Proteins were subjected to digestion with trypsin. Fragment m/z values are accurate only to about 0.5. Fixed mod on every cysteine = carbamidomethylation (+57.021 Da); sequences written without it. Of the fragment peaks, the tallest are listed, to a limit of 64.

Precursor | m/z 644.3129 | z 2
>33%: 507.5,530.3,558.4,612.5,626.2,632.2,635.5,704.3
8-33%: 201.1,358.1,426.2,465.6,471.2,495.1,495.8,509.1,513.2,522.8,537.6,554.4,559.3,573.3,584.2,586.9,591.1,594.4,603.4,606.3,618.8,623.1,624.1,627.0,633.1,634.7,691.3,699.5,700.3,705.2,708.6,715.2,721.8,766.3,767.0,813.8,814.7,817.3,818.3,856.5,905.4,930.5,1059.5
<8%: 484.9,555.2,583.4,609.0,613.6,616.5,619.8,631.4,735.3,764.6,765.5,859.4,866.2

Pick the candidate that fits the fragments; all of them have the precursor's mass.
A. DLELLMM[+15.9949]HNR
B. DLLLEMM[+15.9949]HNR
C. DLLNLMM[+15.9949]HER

A
b and y ion matches: 13 for A, 8 for B and 4 for C.

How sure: 99%
Assigned peaks: 426.2 y3 | 573.3 y4 | 704.3 y5 | 817.3 y6 | 930.5 y7 | 1059.5 y8 | 530.3 y8++ | 586.9 y9++ | 358.1 b3 | 471.2 b4 | 584.2 b5 | 715.2 b6 | 201.1 a2 | 635.5 prec-H2O++ | 705.2 y5 isotope | 818.3 y6 isotope